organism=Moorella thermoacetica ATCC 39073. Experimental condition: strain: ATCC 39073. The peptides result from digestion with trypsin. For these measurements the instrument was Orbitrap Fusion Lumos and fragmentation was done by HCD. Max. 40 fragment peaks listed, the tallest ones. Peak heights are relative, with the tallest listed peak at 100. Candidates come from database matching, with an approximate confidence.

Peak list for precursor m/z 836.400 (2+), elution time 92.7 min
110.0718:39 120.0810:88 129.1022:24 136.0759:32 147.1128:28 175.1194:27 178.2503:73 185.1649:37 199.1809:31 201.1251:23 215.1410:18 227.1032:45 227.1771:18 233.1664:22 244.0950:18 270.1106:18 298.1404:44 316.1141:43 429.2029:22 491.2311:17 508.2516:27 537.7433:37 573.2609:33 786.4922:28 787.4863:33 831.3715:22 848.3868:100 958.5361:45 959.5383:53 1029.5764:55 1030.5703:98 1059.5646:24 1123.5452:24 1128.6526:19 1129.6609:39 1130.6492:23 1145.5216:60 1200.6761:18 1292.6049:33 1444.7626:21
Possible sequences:
1) QHLEPGDAPEAFFLT - 0.55
Observed mass: 1670.785 Da
Ion assignments:
848.3868	b8
120.0810	immonium F
1145.5216	b11
298.1404	int APE
110.0718	immonium H
537.7433	b10 2+
1292.6049	b12
573.2609	b11 2+
508.2516	b4
831.3715	b8-NH3
215.1410	y2-H2O
491.2311	b4-NH3